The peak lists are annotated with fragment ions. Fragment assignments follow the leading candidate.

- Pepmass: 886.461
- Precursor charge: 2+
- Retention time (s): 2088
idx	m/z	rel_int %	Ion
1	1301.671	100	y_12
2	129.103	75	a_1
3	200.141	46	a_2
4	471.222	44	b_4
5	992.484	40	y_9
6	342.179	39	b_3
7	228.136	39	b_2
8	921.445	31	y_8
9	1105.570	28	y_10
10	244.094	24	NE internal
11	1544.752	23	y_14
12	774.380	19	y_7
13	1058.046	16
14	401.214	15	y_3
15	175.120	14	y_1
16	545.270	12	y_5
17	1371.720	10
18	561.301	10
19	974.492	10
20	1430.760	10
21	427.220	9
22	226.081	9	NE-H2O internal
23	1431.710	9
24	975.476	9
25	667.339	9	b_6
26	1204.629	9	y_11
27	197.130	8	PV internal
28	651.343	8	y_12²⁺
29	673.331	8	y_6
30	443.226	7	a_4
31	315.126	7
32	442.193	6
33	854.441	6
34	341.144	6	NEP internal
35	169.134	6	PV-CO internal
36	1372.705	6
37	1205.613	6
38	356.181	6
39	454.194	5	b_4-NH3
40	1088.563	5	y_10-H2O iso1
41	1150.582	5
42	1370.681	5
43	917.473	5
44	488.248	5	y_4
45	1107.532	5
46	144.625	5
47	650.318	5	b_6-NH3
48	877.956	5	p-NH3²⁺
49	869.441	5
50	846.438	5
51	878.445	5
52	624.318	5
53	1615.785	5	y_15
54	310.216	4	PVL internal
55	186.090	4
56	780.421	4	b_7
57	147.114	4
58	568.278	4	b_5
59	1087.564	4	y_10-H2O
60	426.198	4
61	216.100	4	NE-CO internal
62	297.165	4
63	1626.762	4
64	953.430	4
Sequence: (cam)-VANEPVLAFTQGSPER
Chance of being right: 75%

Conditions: Taxonomy: Homo sapiens. Recorded for this sample: material: kidney biopsy, formalin-fixed paraffin-embedded; clinical group: focal segmental glomerulosclerosis (children). Proteins were proteolysed with trypsin. The measurements used Q Exactive HF as the mass spectrometer and HCD for fragmentation.